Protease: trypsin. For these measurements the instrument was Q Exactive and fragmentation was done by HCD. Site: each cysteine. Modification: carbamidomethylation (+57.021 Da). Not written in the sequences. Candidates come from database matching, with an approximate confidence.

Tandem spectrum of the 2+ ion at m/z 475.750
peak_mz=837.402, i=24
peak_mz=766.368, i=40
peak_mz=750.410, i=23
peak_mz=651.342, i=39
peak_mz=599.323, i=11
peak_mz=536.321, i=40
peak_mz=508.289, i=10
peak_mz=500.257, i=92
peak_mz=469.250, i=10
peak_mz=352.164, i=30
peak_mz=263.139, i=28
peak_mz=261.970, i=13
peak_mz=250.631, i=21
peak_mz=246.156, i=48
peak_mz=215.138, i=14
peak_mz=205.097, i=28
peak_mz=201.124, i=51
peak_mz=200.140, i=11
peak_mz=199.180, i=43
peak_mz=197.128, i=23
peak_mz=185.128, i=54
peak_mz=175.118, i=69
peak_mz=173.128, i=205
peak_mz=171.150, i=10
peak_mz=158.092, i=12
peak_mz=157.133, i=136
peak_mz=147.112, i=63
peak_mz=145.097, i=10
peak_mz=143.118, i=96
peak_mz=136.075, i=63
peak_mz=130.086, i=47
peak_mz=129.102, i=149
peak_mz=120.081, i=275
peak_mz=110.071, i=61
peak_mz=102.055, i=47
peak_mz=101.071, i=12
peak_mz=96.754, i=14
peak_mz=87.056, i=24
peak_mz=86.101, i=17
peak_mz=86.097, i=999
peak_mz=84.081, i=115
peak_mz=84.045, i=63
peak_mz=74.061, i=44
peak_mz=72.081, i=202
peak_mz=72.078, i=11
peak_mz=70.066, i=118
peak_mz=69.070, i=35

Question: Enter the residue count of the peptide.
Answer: 8 residues long.

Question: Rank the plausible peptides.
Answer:
1) IADDFITR, probability 0.99

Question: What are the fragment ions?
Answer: 74.061 -> immonium T, 86.097 -> immonium L/I, 120.081 -> immonium F, 157.133 -> a2, 158.092 -> y1-NH3, 175.118 -> y1, 185.128 -> b2, 197.128 -> internal-IT-H2O, 215.138 -> internal-IT, 536.321 -> y4, 651.342 -> y5, 766.368 -> y6, 837.402 -> y7

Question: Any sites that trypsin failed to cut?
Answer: Count: 0.

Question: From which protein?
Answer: 2-phosphoxylose phosphatase 1 (TRIADDRAFT_55604, B3RVC5, Trichoplax adhaerens), residues 327 to 334.

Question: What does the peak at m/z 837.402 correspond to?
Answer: m/z: 837.402 | Ion: y7 | Description: the last 7 residues (ADDFITR), charge 1+

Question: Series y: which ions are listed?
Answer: y1, y4, y5, y6 and y7.